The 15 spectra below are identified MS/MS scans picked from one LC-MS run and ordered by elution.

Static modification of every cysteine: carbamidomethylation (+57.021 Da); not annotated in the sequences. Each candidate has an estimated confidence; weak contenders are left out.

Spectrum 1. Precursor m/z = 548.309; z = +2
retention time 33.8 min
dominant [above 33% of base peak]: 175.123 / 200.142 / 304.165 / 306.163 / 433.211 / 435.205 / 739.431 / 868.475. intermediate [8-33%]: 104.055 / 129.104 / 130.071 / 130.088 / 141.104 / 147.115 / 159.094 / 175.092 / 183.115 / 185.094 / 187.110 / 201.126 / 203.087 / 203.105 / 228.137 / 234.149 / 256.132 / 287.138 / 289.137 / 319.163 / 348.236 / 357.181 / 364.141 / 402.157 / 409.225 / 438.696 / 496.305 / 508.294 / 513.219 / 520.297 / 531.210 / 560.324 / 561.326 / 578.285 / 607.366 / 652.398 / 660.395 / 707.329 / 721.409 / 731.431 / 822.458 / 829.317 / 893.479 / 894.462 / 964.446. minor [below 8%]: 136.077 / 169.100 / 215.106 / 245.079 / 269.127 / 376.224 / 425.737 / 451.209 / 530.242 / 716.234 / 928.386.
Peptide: NIESGVAHIR - 90%
Intensity explained: 24%
Cleavages seen: 5 of 9
Matched peaks: 175.123: y1, 200.142: a2, 228.137: b2, 357.181: b3, 425.737: y8-H2O++, 496.305: y4, 652.398: y6, 739.431: y7, 868.475: y8
Further peaks fit a co-eluting peptide: TTATNVVAYR/2 at m/z 548.30, with 203.105: b2, 409.225: y3, 508.294: y4, 607.366: y5, 721.409: y6, 822.458: y7

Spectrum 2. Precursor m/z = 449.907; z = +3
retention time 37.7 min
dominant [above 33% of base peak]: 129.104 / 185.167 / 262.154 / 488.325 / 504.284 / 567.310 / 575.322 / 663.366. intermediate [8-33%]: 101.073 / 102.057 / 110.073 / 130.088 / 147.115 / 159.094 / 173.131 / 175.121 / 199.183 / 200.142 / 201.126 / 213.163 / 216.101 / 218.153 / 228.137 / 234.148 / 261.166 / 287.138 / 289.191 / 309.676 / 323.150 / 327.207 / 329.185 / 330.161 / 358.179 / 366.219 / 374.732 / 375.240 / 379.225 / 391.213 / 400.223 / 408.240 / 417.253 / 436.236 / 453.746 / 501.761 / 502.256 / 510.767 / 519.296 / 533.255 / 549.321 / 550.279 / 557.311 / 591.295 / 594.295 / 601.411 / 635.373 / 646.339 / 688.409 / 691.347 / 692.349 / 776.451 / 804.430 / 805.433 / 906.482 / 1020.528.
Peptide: KIALDSEGNWSK - 90%
Intensity explained: 9%
Cleavages seen: 3 of 11
Matched peaks: 130.088: y1-NH3, 147.115: y1, 159.094: imm. W, 234.148: y2, 287.138: y5-H2O++, 591.295: y5

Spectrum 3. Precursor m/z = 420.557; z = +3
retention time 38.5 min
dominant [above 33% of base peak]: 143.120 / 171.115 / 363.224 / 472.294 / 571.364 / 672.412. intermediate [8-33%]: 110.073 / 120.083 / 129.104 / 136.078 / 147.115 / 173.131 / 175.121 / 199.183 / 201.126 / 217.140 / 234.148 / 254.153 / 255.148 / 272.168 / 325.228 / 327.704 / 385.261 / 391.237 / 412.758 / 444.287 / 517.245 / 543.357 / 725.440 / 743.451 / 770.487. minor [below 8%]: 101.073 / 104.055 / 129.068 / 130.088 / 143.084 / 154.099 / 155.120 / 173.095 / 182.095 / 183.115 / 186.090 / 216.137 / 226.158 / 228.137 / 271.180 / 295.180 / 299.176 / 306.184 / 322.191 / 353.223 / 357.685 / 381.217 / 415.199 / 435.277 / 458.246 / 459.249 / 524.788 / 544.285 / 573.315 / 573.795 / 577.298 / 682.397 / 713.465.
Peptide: IIGFDHSEVSR - 90%
Intensity explained: 8%
Cleavages seen: 5 of 10
Matched peaks: 110.073: imm. H, 120.083: imm. F, 175.121: y1, 199.183: a2, 357.685: y6++, 415.199: y7++, 517.245: y9++, 577.298: y5
Further peaks fit a co-eluting peptide: AGGLVPISK/2 at m/z 421.27, with 129.068: b2, 147.115: y1, 186.090: b3, 234.148: y2, 299.176: b4, 444.287: y4, 543.357: y5, 713.465: y7, 770.487: y8

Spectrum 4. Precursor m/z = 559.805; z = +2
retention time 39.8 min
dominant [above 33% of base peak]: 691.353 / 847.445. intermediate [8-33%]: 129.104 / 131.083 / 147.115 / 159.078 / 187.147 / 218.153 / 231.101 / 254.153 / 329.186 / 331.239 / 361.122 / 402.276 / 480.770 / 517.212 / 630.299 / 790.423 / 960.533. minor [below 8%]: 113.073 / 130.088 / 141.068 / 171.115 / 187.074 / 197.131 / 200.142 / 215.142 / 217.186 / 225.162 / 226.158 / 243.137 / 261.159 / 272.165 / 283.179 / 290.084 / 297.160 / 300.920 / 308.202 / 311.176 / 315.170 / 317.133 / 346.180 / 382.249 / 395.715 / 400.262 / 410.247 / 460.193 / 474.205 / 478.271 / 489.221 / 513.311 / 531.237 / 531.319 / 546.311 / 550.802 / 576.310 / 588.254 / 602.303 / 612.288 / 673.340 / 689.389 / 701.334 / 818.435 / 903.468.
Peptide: GTIGVCEAIAK - 99%
Intensity explained: 79%
Cleavages seen: 9 of 10
Matched peaks: 129.104: y1-H2O, 130.088: y1-NH3, 131.083: a2, 141.068: b2-H2O, 147.115: y1, 159.078: b2, 171.115: int. IG, 187.147: int. TI-CO, 197.131: int. TI-H2O, 200.142: y2-H2O, 215.142: int. TI, 218.153: y2, 254.153: b3-H2O, 272.165: b3, 290.084: int. CE, 311.176: b4-H2O, 317.133: int. GVC, 329.186: b4, 331.239: y3, 346.180: y6++, 361.122: int. CEA, 395.715: y7++, 402.276: y4, 410.247: b5-H2O, 460.193: int. VCEA, 474.205: int. CEAI, 480.770: y9++, 513.311: y5-H2O, 531.319: y5, 550.802: prec-H2O++, 673.340: y6-H2O, 691.353: y6, 790.423: y7, 847.445: y8, 960.533: y9

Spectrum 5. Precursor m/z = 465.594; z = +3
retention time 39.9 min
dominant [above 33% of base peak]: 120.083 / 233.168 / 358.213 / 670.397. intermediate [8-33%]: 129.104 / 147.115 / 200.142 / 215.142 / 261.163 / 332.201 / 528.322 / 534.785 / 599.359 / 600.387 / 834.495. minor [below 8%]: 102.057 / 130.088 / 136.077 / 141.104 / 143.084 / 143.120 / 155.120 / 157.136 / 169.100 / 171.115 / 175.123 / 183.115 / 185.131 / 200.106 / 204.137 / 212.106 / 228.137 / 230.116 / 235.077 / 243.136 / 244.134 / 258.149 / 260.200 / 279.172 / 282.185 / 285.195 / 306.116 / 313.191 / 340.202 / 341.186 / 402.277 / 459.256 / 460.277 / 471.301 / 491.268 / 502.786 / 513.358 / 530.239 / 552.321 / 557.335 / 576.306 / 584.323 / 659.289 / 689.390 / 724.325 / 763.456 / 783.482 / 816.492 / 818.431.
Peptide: NIVSM[Oxidation]AYSPLKR - 90%
Intensity explained: 15%
Cleavages seen: 8 of 11
Matched peaks: 136.077: imm. Y, 175.123: y1, 200.142: a2, 228.137: b2, 491.268: y8++, 502.786: y9-CH4SO++, 513.358: y4, 534.785: y9++, 552.321: y10-CH4SO++, 584.323: y10++, 600.387: y5, 763.456: y6, 834.495: y7
Further peaks fit a co-eluting peptide: FIAAGIPNK/2 at m/z 465.78, with 147.115: y1, 261.163: b2, 332.201: b3, 358.213: y3, 471.301: y4, 528.322: y5, 599.359: y6, 670.397: b7, 783.482: y8

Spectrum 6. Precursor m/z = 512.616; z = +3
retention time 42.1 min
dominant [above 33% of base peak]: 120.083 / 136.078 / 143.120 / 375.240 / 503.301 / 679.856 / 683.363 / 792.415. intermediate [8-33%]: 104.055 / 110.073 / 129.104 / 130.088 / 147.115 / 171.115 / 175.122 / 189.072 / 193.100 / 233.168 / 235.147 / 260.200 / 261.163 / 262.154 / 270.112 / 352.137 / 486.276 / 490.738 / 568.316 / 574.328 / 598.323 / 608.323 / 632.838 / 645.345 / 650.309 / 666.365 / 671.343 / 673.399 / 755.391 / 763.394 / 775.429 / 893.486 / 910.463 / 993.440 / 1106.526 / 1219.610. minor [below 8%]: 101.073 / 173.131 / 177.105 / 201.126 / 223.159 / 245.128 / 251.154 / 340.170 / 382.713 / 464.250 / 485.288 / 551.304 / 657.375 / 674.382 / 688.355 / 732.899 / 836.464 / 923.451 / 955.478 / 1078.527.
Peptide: AVTEDRNETFLLK - 99%
Intensity explained: 33%
Cleavages seen: 6 of 12
Matched peaks: 120.083: imm. F, 129.104: y1-H2O, 130.088: y1-NH3, 143.120: a2, 147.115: y1, 171.115: b2, 260.200: y2, 568.316: y9++, 632.838: y10++, 683.363: y11++, 732.899: y12++

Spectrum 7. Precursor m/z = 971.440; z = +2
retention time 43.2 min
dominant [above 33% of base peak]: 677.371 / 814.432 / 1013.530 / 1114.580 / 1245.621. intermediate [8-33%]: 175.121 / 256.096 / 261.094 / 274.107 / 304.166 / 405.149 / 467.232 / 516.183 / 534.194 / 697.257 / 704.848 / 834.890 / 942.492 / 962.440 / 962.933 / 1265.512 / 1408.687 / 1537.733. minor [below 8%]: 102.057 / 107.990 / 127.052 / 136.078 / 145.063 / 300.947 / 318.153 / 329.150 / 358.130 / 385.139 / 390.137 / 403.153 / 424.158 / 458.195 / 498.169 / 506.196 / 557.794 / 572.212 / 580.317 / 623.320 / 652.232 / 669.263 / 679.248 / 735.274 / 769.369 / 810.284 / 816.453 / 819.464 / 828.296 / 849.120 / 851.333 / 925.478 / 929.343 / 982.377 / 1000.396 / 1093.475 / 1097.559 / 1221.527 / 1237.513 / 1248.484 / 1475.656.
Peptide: GSEMEYMTAQHPLYER - 99%
Intensity explained: 90%
Cleavages seen: 14 of 15
Matched peaks: 102.057: imm. E, 127.052: b2-H2O, 136.078: imm. Y, 145.063: b2, 175.121: y1, 256.096: b3-H2O, 261.094: int. EM, 274.107: b3, 304.166: y2, 390.137: int. EME, 405.149: b4, 424.158: int. MEY, 467.232: y3, 506.196: a5, 516.183: b5-H2O, 534.194: b5, 557.794: y9++, 580.317: y4, 623.320: y10++, 669.263: a6, 677.371: y5, 679.248: b6-H2O, 697.257: b6, 704.848: y11++, 769.369: y12++, 810.284: b7-H2O, 814.432: y6, 828.296: b7, 834.890: y13++, 929.343: b8, 942.492: y7, 962.440: prec-H2O++, 962.933: prec-NH3++, 982.377: b9-H2O, 1000.396: b9, 1013.530: y8, 1097.559: y9-NH3, 1114.580: y9, 1237.513: a11, 1245.621: y10, 1248.484: b11-NH3, 1265.512: b11, 1408.687: y11, 1475.656: b13, 1537.733: y12

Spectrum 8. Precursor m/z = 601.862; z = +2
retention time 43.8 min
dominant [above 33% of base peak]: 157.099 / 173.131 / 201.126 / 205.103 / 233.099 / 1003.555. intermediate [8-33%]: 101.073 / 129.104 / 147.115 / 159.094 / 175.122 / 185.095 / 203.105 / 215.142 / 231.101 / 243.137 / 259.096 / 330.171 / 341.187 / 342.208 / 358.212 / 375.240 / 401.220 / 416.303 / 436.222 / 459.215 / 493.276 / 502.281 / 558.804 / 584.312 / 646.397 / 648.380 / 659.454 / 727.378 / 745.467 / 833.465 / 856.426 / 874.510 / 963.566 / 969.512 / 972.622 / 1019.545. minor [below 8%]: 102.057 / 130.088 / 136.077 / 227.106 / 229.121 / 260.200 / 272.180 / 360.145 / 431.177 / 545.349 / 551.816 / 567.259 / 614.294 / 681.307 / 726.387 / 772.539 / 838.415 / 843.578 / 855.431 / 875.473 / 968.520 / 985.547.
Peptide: TEEAILSALKK - 90%
Intensity explained: 13%
Cleavages seen: 5 of 10
Matched peaks: 102.057: imm. E, 129.104: y1-H2O, 130.088: y1-NH3, 147.115: y1, 203.105: a2, 231.101: b2, 360.145: b3, 659.454: y6, 772.539: y7, 843.578: y8, 972.622: y9

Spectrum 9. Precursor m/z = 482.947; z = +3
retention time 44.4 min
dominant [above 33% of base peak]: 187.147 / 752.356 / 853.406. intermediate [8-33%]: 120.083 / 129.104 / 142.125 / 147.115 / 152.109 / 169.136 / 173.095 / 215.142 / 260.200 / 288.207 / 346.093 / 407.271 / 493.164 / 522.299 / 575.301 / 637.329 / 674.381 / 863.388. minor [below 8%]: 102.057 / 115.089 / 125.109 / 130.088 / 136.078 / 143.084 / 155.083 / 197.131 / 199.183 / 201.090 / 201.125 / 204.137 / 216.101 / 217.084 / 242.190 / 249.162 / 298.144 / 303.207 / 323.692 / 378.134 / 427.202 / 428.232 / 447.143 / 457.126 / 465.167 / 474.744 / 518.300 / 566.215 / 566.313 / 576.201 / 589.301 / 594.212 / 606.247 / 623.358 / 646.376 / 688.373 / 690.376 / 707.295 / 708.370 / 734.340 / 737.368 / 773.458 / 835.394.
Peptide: GRDVFVVGVTNVGK - 90%
Intensity explained: 14%
Cleavages seen: 7 of 13
Matched peaks: 120.083: imm. F, 129.104: y1-H2O, 130.088: y1-NH3, 147.115: y1, 152.109: y3++, 204.137: y2, 303.207: y3, 428.232: b4, 518.300: y5, 575.301: b5, 773.458: y8
Further peaks fit a co-eluting peptide: LTDDDFLK/2 at m/z 483.75, with 215.142: b2, 260.200: y2, 407.271: y3, 522.299: y4, 637.329: y5, 707.295: b6, 752.356: y6, 853.406: y7

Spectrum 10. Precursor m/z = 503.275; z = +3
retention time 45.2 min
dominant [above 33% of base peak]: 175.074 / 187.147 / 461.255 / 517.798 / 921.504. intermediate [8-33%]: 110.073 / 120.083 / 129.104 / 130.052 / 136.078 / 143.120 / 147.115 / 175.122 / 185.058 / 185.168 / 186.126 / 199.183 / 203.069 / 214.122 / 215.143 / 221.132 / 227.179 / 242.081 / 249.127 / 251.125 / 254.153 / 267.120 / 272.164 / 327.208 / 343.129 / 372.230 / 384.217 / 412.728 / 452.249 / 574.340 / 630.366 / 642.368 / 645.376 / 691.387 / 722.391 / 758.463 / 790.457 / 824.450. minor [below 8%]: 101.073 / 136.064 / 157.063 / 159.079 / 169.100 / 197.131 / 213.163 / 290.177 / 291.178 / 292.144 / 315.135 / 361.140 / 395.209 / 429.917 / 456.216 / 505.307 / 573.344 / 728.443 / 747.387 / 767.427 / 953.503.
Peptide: DSGTILPGHGGILDR - 99%
Intensity explained: 61%
Cleavages seen: 9 of 14
Matched peaks: 110.073: imm. H, 159.079: int. GT, 175.074: a2, 175.122: y1, 185.058: b2-H2O, 187.147: int. TI-CO, 197.131: int. TI-H2O, 199.183: int. IL-CO, 203.069: b2, 215.143: int. TI, 227.179: int. IL, 242.081: b3-H2O, 254.153: int. GTI-H2O, 272.164: int. GTI, 292.144: int. PGH, 343.129: b4-H2O, 361.140: b4, 384.217: y7++, 412.728: y8++, 452.249: y9-H2O++, 456.216: b5-H2O, 461.255: y9++, 517.798: y10++, 573.344: y5, 574.340: y11++, 630.366: y6, 767.427: y7, 824.450: y8, 921.504: y9

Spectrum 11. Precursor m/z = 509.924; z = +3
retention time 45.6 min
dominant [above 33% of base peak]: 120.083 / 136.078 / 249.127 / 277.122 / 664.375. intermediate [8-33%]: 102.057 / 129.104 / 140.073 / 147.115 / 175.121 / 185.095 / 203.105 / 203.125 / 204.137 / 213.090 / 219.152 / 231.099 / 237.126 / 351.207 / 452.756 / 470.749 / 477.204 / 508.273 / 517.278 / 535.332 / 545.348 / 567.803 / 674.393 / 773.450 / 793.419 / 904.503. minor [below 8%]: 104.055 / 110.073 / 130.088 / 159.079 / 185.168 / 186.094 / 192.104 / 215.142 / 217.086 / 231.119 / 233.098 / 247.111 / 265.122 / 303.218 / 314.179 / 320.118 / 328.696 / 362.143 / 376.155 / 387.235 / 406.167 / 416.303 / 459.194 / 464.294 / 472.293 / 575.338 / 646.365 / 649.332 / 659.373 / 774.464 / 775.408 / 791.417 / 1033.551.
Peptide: ETYTEMVEEIKR - 99%
Intensity explained: 32%
Cleavages seen: 10 of 11
Matched peaks: 102.057: a1, 104.055: imm. M, 136.078: imm. Y, 175.121: y1, 203.105: a2, 213.090: b2-H2O, 231.099: b2, 303.218: y2, 328.696: y5-H2O++, 362.143: int. TEM, 376.155: b3-H2O, 387.235: y6++, 416.303: y3, 452.756: y7++, 477.204: b4-H2O, 508.273: y8-H2O++, 517.278: y8++, 545.348: y4, 567.803: y9++, 649.332: y10++, 674.393: y5, 904.503: y7, 1033.551: y8

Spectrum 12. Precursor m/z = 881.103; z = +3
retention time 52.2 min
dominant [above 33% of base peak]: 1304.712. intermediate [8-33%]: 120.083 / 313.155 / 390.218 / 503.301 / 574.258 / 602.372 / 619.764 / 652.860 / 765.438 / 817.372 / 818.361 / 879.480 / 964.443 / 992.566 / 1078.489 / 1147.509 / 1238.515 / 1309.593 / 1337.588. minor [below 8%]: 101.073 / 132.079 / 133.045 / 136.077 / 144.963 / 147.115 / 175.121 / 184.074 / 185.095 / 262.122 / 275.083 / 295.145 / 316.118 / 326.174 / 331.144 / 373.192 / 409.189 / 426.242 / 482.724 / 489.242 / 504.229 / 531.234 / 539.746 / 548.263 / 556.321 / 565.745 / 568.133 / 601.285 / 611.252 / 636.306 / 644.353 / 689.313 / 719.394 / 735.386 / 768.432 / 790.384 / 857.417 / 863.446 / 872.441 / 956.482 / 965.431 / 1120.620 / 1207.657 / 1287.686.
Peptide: RSEMANQFNCVPSQINYVINTR - 99%
Intensity explained: 77%
Cleavages seen: 17 of 21
Matched peaks: 101.073: imm. Q, 120.083: imm. F, 133.045: imm. C(cam), 136.077: imm. Y, 175.121: y1, 185.095: int. PS, 262.122: int. FN, 275.083: int. NC, 295.145: int. PSQ-H2O, 313.155: int. PSQ, 373.192: b3, 390.218: y3, 409.189: b7++, 426.242: int. PSQI, 482.724: b8++, 503.301: y4, 504.229: b4, 531.234: b9-NH3++, 539.746: b9++, 602.372: y5, 611.252: b10-NH3++, 619.764: b10++, 644.353: y11-NH3++, 652.860: y11++, 689.313: b6, 765.438: y6, 817.372: b7, 879.480: y7, 964.443: b8, 992.566: y8, 1078.489: b9, 1120.620: y9, 1207.657: y10, 1238.515: b10, 1287.686: y11-NH3, 1304.712: y11, 1309.593: a11, 1337.588: b11

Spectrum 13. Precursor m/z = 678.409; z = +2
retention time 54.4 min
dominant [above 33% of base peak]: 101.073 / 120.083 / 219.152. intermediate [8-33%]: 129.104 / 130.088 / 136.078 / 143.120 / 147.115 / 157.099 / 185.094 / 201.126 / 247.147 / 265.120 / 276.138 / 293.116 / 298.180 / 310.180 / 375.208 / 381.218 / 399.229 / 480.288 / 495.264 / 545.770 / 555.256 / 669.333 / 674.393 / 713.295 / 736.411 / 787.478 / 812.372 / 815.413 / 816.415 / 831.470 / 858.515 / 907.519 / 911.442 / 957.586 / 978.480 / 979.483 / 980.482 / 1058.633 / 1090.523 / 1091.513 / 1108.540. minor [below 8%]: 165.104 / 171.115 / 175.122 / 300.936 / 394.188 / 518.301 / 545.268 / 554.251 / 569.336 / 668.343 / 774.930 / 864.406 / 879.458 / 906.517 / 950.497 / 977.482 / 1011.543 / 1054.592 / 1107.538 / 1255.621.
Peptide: SPLTVAIGVNLSGK - 99%
Intensity explained: 26%
Cleavages seen: 8 of 13
Matched peaks: 129.104: y1-H2O, 130.088: y1-NH3, 147.115: y1, 157.099: a2, 185.094: b2, 298.180: b3, 381.218: b4-H2O, 399.229: b4, 480.288: b5-H2O, 518.301: y5, 569.336: b6, 674.393: y7, 787.478: y8, 858.515: y9, 957.586: y10, 1058.633: y11
Further peaks fit a co-eluting peptide: AHANPSTQGLFGIIQGAGYK/3 at m/z 677.36, with 310.180: y2, 394.188: b4, 495.264: y5, 736.411: y7, 864.406: b9, 906.517: y9

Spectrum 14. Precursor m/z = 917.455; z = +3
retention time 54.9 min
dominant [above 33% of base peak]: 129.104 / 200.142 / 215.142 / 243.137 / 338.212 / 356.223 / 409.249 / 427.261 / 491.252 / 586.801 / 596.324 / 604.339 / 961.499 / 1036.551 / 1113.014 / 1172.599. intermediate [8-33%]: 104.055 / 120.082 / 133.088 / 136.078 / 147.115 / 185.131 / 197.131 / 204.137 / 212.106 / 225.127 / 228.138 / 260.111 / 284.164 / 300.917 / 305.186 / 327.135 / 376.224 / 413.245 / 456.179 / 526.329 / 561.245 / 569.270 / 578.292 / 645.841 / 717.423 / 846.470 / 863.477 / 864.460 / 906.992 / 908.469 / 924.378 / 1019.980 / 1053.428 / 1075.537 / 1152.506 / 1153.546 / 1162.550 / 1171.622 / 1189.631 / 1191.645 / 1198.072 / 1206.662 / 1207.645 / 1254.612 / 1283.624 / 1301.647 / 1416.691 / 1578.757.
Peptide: EILAVGEMKDFTDEPNDEIIDATGK - 99%
Intensity explained: 72%
Cleavages seen: 17 of 24
Matched peaks: 104.055: imm. M, 120.082: imm. F, 129.104: y1-H2O, 147.115: y1, 185.131: int. LA, 204.137: y2, 212.106: int. PN, 215.142: a2, 225.127: b2-H2O, 228.138: int. AVG, 243.137: b2, 305.186: y3, 327.135: int. PND, 338.212: b3-H2O, 356.223: b3, 376.224: y4, 409.249: b4-H2O, 413.245: int. IIDA, 427.261: b4, 456.179: int. DEPN, 491.252: y5, 526.329: b5, 578.292: y11-NH3++, 586.801: y11++, 604.339: y6, 717.423: y7, 846.470: y8, 961.499: y9, 1019.980: y18++, 1075.537: y10, 1113.014: y20++, 1153.546: y21-H2O++, 1162.550: y21++, 1172.599: y11, 1198.072: y22++, 1254.612: y23++, 1283.624: y12-H2O, 1301.647: y12, 1578.757: b14

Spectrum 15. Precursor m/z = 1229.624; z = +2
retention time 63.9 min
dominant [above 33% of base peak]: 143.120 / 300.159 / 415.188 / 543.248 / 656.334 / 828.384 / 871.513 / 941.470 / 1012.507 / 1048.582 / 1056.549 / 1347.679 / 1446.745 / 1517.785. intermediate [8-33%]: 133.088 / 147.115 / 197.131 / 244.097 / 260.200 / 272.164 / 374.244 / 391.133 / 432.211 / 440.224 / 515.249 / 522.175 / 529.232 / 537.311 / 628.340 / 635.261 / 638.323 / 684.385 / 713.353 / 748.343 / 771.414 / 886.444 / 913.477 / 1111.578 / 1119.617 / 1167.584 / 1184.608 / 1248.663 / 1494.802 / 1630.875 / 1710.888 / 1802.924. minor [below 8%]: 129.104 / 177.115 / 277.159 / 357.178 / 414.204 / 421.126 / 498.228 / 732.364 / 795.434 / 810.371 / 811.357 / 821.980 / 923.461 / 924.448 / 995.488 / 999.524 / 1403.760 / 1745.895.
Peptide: TCEMLLSEFVEAPGVTYVDGLK - 90%
Intensity explained: 12%
Cleavages seen: 11 of 21
Matched peaks: 129.104: y1-H2O, 147.115: y1, 260.200: y2, 391.133: b3, 522.175: b4, 635.261: b5, 748.343: b6, 795.434: y7, 1048.582: y10, 1119.617: y11, 1248.663: y12, 1494.802: y14, 1710.888: y16

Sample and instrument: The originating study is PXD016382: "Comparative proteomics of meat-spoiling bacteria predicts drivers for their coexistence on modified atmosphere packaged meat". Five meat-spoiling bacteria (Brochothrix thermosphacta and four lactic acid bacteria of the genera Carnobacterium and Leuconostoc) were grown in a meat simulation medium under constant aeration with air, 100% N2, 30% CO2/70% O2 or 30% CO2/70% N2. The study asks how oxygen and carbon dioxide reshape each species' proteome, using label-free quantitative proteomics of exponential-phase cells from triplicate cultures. Conditions of this sample: material: bacterial cells; medium: meat simulation medium; time: exponential growth phase. Digestion protease: trypsin. Note that the data were acquired on Q Exactive HF-X with HCD fragmentation.